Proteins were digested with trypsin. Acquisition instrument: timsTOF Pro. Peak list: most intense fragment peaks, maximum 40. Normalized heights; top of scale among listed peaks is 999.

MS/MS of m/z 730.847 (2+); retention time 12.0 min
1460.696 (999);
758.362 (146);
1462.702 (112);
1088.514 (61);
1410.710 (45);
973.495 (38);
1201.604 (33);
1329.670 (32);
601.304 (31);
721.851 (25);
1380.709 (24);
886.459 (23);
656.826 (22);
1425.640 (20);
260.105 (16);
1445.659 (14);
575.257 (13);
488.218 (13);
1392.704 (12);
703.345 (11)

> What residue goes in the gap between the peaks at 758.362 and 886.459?
The step is 128.097; lysine (K) has residue mass 128.095 and matches it.

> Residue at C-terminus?
Arginine, i.e. R.

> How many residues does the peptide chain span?
It contains 12 residues.

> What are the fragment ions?
1460.696 precursor+; 758.362 y6+; 1088.514 y9+; 973.495 y8+; 1201.604 y10+; 1329.670 y11+; 601.304 y10++; 721.851 precursor-H2O++; 886.459 y7+; 656.826 y11-NH3++; 260.105 b2+; 575.257 b5+; 488.218 b4+; 703.345 b6+

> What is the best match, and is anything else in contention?
MQIDSKPEELDR
Certainty: 90%

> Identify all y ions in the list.
y6, y7, y8, y9, y10 and y11.

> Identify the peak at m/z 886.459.
At m/z 886.459: y7+, corresponding to the last 7 residues (KPEELDR), charge 1+.

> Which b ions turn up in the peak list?
b2, b4, b5 and b6.

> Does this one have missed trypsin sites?
None were missed.